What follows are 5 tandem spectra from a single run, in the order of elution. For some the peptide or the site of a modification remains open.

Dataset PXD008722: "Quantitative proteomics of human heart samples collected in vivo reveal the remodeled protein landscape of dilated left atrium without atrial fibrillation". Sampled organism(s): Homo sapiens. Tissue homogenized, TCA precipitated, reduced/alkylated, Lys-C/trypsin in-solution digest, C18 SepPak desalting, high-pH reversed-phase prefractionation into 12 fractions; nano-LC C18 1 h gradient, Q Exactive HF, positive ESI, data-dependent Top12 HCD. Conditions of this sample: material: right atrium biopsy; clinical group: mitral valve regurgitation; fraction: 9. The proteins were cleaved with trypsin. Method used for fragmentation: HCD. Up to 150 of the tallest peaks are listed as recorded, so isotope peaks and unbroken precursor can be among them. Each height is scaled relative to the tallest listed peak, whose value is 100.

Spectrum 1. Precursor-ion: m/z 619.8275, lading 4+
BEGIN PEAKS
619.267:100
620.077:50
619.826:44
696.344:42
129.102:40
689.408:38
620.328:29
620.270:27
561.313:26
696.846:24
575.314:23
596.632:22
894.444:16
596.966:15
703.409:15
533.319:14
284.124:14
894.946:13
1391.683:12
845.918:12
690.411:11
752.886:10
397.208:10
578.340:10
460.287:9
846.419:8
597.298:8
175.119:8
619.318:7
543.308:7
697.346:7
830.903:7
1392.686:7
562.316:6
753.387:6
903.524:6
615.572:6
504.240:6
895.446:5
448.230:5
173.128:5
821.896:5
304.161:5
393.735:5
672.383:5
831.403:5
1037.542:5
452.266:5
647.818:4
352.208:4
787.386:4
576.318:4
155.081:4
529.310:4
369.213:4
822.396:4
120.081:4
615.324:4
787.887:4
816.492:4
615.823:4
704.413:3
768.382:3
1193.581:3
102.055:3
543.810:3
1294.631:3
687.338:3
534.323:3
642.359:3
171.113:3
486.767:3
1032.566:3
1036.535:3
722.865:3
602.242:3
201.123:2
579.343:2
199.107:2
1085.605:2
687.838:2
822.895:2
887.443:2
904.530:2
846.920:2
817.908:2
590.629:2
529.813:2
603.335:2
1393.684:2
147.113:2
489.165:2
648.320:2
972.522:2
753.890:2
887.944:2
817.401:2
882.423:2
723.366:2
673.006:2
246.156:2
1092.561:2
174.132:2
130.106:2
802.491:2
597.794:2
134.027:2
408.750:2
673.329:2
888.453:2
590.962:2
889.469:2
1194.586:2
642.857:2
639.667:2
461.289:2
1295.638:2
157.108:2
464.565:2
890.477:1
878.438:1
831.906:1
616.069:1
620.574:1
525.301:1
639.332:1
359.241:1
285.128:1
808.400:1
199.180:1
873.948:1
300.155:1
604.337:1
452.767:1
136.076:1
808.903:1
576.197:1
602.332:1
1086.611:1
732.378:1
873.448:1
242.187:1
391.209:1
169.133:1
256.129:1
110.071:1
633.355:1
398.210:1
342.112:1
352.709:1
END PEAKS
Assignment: unassigned

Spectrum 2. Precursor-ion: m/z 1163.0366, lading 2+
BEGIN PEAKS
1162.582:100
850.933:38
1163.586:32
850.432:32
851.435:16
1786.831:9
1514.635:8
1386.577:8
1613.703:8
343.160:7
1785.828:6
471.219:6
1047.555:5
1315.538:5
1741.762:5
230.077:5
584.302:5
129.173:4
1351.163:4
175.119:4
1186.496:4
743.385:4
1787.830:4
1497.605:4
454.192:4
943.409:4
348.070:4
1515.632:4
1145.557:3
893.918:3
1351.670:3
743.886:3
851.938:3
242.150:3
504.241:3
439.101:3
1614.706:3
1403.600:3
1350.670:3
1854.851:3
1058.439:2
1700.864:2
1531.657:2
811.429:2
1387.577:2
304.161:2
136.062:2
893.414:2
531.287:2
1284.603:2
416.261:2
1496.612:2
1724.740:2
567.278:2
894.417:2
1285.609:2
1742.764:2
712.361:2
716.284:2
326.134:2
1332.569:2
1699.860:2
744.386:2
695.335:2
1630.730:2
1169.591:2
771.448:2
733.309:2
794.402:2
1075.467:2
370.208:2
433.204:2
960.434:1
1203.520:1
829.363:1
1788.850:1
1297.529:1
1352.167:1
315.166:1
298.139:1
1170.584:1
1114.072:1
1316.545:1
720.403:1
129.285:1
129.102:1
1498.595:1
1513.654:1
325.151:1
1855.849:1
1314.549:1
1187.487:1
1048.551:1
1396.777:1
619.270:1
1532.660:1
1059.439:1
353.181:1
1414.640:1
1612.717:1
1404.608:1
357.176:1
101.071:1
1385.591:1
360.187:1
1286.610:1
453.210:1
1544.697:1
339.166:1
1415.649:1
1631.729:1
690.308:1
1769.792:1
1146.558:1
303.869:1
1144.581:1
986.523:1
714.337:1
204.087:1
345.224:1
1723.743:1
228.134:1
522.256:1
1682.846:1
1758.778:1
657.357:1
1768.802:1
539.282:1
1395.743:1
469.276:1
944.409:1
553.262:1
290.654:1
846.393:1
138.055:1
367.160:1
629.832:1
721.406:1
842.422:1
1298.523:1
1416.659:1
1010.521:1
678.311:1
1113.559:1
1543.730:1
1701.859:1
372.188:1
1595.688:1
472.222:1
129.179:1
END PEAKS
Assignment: no reliable match

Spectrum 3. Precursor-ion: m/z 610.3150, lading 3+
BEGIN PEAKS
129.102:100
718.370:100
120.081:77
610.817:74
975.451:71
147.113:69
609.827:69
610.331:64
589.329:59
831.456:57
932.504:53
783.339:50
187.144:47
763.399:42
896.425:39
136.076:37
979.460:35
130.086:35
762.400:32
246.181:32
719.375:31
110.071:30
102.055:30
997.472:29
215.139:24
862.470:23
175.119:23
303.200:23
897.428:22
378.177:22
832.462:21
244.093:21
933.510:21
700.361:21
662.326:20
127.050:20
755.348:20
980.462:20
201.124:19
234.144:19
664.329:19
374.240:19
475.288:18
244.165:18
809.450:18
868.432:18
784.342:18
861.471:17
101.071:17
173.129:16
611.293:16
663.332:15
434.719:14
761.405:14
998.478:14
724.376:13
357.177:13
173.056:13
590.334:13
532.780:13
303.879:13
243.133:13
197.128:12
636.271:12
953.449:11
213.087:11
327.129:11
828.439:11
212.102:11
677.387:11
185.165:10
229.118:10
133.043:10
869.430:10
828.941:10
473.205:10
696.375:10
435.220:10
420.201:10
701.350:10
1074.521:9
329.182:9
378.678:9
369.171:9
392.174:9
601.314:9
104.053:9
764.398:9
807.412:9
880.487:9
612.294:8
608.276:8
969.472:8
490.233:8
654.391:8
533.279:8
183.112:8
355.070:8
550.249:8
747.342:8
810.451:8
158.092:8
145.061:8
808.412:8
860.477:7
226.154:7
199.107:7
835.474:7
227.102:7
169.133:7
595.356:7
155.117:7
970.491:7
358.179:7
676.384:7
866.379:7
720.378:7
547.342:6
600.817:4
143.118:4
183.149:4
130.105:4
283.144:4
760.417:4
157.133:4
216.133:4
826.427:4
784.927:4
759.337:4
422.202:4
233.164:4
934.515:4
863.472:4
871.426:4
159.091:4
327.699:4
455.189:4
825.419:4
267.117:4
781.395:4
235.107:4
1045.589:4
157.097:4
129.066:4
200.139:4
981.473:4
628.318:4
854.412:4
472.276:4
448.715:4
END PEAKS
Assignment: GDSGRYFLTLENTAGVK isolated at M+1, 99%
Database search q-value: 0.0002
Ions assigned:
101.071 → int AG-CO
102.055 → immonium E
120.081 → immonium F
129.066 → int AG
129.102 → y1-H2O+
130.086 → y1-NH3+
130.105 → y1-H2O+ 13C
136.076 → immonium Y
145.061 → a2+
147.113 → y1+
157.097 → int GV
173.056 → b2+
187.144 → int LT-CO
197.128 → int LT-H2O
215.139 → int LT
243.133 → int LE
244.093 → int EN
246.181 → y2+
303.200 → y3+
329.182 → int TAGV
357.177 → int LEN
358.179 → int LEN 13C
374.240 → y4+
392.174 → b7++
448.715 → b8++
473.205 → b5+
475.288 → y5+
490.233 → b9-H2O++
589.329 → y6+
590.334 → y6+ 13C
608.276 → a6+
636.271 → b6+
700.361 → y7-H2O+
701.350 → y7-NH3+
718.370 → y7+
719.375 → y7+ 13C
720.378 → y7+ 13C2
755.348 → a7+
783.339 → b7+
784.342 → b7+ 13C
784.927 → y14++
828.439 → y15++
828.941 → y15++ 13C
831.456 → y8+
832.462 → y8+ 13C
868.432 → a8+
869.430 → a8+ 13C
896.425 → b8+
897.428 → b8+ 13C
932.504 → y9+
933.510 → y9+ 13C
934.515 → y9+ 13C2
969.472 → a9+
979.460 → b9-H2O+
980.462 → b9-H2O+ 13C
981.473 → b9-H2O+ 13C2
997.472 → b9+
998.478 → b9+ 13C
1045.589 → y10+

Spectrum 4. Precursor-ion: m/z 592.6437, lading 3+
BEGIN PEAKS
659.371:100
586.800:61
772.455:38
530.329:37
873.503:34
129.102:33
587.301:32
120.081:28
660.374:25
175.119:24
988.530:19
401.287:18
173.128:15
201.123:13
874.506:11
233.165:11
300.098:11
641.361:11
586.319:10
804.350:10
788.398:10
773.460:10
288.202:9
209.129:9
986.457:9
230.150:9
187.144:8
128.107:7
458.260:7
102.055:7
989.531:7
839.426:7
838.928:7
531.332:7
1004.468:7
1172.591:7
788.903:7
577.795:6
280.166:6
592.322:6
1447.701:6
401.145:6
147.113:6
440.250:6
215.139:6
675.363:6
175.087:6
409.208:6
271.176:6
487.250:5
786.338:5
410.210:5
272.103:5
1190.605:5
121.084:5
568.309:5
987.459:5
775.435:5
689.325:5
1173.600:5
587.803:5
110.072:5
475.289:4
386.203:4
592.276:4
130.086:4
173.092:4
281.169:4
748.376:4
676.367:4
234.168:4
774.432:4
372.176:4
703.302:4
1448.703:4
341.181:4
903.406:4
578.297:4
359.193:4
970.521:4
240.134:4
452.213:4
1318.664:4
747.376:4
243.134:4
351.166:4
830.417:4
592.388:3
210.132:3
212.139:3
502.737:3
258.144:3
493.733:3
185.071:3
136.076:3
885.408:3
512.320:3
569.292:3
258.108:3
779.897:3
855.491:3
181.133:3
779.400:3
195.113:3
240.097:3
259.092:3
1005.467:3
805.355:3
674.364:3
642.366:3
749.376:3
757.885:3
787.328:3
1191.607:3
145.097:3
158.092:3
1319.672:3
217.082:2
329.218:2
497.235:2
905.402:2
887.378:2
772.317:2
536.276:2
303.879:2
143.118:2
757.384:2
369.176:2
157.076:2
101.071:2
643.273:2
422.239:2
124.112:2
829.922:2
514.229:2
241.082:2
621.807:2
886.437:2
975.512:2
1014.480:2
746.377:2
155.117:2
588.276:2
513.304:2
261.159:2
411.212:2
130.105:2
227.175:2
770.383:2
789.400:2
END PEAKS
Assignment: VTKEQW(+15.99)DTIEELIR, 90%
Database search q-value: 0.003
Ions assigned:
101.071 → immonium Q
102.055 → immonium E
158.092 → y1-NH3+
173.128 → a2+
175.119 → y1+
187.144 → int TI-CO
201.123 → b2+
212.139 → int TK-H2O
215.139 → int TI
217.082 → int DT
227.175 → int LI
230.150 → int TK
240.097 → int EQ-H2O
240.134 → int KE-H2O
241.082 → int EE-H2O
243.134 → int IE
258.108 → int EQ
258.144 → int KE
259.092 → int EE
271.176 → y2-NH3+
288.202 → y2+
329.218 → b3+
341.181 → int TKE-H2O
359.193 → int TKE
372.176 → int IEE
386.203 → int KEQ
401.287 → y3+
440.250 → b4-H2O+
452.213 → b7++
458.260 → b4+
487.250 → int TKEQ
493.733 → b8-H2O++
502.737 → b8++
512.320 → y4-H2O+
513.304 → y4-NH3+
530.329 → y4+
531.332 → y4+ 13C
568.309 → b5-H2O+
569.292 → b5-NH3+
586.319 → b5+
586.800 → y9-H2O++
587.301 → y9-H2O++ 13C
587.803 → y9-H2O++ 13C2
588.276 → int KEQW(+15.99)
641.361 → y5-H2O+
642.366 → y5-H2O+ 13C
659.371 → y5+
660.374 → y5+ 13C
770.383 → b6-H2O+
772.455 → y6+
773.460 → y6+ 13C
779.400 → y12-H2O++
779.897 → y12-H2O++ 13C
788.398 → b6+
789.400 → b6+ 13C
829.922 → y13-H2O++
830.417 → y13-NH3++
838.928 → y13++
839.426 → y13++ 13C
855.491 → y7-H2O+
873.503 → y7+
874.506 → y7+ 13C
885.408 → b7-H2O+
970.521 → y8-H2O+
986.457 → b8-H2O+
987.459 → b8-H2O+ 13C
988.530 → y8+
989.531 → y8+ 13C
1004.468 → b8+
1005.467 → b8+ 13C
1172.591 → y9-H2O+
1173.600 → y9-H2O+ 13C
1190.605 → y9+
1191.607 → y9+ 13C
1318.664 → y10+
1319.672 → y10+ 13C
1447.701 → y11+
1448.703 → y11+ 13C

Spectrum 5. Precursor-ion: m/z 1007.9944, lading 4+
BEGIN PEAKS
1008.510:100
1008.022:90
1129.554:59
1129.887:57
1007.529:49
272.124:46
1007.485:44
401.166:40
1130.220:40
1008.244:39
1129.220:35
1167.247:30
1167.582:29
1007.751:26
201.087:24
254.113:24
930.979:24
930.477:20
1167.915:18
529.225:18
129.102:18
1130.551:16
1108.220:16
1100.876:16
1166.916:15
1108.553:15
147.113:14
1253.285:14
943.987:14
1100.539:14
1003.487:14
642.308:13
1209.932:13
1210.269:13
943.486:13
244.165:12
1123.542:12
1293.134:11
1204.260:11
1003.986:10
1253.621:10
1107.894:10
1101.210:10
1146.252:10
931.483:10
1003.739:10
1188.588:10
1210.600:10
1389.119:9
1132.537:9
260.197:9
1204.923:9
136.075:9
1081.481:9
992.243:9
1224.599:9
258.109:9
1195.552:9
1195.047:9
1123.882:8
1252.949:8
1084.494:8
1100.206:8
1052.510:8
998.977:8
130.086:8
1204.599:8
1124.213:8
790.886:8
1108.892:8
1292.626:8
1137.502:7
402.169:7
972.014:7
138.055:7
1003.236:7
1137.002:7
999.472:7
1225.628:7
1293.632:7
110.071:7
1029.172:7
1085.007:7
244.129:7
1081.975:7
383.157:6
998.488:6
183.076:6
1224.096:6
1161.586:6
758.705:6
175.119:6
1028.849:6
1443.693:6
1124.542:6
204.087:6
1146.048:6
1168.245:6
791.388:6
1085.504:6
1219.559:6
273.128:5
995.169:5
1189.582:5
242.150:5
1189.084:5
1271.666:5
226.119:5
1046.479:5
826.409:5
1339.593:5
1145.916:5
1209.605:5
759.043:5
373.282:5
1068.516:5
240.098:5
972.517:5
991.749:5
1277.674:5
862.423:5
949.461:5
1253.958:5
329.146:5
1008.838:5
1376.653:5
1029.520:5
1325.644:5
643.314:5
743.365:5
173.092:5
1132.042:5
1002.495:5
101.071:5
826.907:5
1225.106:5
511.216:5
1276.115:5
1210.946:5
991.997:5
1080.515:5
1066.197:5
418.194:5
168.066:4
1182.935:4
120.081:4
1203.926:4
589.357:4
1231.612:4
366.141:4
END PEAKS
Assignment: MVSLLQEKNDLQLQVQAEQDN(+0.98)LNDAEERC(+57.02)DQLIK, 40%; else MVSLLQEKNDLQLQVQAEQDNLN(+0.98)DAEERC(+57.02)DQLIK, 35%; else MVSLLQEKNDLQLQVQAEQ(+0.98)DNLNDAEERC(+57.02)DQLIK, 5%
Ions assigned (first sequence):
101.071 → immonium Q
129.102 → y1-H2O+
130.086 → y1-NH3+
147.113 → y1+
260.197 → y2+
373.282 → y3+
1003.487 → p-H2O++++
1003.739 → p-NH3++++
1003.986 → p-NH3++++ 13C
1081.481 → y18++
1081.975 → y18++ 13C
1137.002 → y19-NH3++
1137.502 → y19-NH3++ 13C
1195.047 → y20++
1195.552 → y20++ 13C
1219.559 → b31+++
1271.666 → b11+
1376.653 → y11+